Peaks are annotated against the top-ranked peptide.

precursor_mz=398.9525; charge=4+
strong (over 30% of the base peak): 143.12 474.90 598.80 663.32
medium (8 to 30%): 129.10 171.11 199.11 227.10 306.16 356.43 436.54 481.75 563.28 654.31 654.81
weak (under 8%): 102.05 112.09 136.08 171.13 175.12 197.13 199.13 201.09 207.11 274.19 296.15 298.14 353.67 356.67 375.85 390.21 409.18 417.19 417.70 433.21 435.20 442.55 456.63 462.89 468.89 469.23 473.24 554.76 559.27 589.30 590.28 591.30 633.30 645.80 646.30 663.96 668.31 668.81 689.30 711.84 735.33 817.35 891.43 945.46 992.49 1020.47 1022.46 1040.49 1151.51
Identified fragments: 598.80 [y9++]; 663.32 [y10++]; 474.90 [y11+++]; 143.12 [a2]; 199.11 [internal PE-CO]; 563.28 [y8++]; 171.11 [b2]; 306.16 [y2]; 227.10 [internal PE]; 654.81 [y10-NH3++]; 654.31 [y10-H2O++]; 356.43 [y11++++]; 481.75 [y7++]; 175.12 [y1]; 356.67 [y11++++ isotope]; 417.70 [y6++]; 591.30 [y4]; 590.28 [y9-NH3++]; 298.14 [internal PEA]; 136.08 [immonium Y]; 296.15 [y4++]; 554.76 [y8-NH3++]; 435.20 [y3]; 589.30 [internal PEAYK]; 442.55 [y10+++]; 353.67 [y5++]; 689.30 [y5-NH3]; 112.09 [immonium R-NH3]; 102.05 [immonium E]; 945.46 [y7-NH3]; 375.85 [y8+++]; 409.18 [y6-NH3++]; 201.09 [internal EA]; 197.13 [internal VP]; 711.84 [y11++]; 417.19 [y3-H2O]
Best match: AVPEAYKQDREMR 99%
Precursor error: +2.0 ppm; Matched intensity: 88%; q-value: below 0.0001; Source protein: Capsular exopolysaccharide family (Amuc_1413, B2UKW3); Location: 155-167; Organism: Akkermansia muciniphila; Order not shown by the fragments: A1-V2

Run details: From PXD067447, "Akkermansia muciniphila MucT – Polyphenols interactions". Organism(s): Akkermansia muciniphila ATCC BAA-835. Recorded for this sample: strain: MucT (ATCC BAA-835); material: cells; medium: basal medium; treatment: vehicle control; time: 12 h. Peptides were generated by digestion with trypsin. Acquisition: HCD on Orbitrap Exploris 480.